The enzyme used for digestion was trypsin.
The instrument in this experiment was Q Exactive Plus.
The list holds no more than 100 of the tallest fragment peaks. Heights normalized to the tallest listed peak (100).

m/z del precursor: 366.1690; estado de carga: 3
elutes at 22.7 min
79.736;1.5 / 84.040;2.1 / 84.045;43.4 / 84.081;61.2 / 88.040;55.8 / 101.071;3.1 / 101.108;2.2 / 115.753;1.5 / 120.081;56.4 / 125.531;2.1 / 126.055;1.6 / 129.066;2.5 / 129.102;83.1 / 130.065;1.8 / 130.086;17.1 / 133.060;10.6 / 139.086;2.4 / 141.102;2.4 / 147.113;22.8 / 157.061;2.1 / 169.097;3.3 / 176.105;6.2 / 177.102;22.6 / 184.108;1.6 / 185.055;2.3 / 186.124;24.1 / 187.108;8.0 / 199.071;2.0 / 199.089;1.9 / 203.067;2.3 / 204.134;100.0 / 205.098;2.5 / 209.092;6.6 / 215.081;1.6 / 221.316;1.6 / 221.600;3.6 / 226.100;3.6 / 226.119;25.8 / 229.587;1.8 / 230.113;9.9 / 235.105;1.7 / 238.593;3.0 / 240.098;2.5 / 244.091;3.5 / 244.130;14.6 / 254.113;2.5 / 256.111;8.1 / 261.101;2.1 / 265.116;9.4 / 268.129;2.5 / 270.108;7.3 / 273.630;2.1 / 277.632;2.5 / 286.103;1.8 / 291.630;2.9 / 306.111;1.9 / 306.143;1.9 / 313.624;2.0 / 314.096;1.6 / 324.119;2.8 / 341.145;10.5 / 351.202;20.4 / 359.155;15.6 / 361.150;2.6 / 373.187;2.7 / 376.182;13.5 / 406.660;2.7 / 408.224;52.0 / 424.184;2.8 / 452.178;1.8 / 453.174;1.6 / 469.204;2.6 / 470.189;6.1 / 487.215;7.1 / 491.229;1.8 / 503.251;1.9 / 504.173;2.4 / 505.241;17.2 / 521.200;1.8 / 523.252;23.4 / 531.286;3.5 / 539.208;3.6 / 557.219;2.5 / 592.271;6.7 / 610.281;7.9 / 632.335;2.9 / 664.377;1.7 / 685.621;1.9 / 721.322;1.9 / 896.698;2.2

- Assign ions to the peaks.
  {"y_1": 147.113, "y_2": 204.134, "y_3": 351.202, "y_3(2+)": 176.105, "y_4": 408.224, "y_5": 523.252, "y_6": 610.281, "y_9(2+)": 491.229, "b_2": 244.130, "b_3": 359.155, "b_4": 487.215, "y_1-H2O": 129.102, "y_1-NH3": 130.086, "y_2-H2O": 186.124, "y_2-NH3": 187.108, "y_5-H2O": 505.241, "y_6-H2O": 592.271, "y_7-NH3": 721.322, "b_2-H2O": 226.119, "b_3-H2O": 341.145, "b_4-H2O": 469.204, "b_4-NH3": 470.189, "b_4-H2O(2+)": 235.105, "b_5-NH3": 557.219, "a_1": 88.040, "internal GF-CO": 177.102, "internal SD-H2O": 185.055, "internal SD": 203.067, "internal GF": 205.098, "internal DQ": 244.091, "Q-NH3 immonium": 84.045, "K-NH3 immonium": 84.081, "Q immonium": 101.071, "K immonium": 101.108, "F immonium": 120.081}

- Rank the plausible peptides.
  DKDQSDGFGK, very high, 99%

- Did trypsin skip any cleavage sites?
  The count is 1, after K2.

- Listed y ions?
  y1, y2, y3, y4, y5, y6 and y9.

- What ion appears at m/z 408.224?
  You are looking at y_4 at m/z 408.224, which corresponds to the last 4 residues (GFGK), charge 1+.

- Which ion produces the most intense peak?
  m/z: 204.134 | Ion: y_2 | Description: the last 2 residues (GK), charge 1+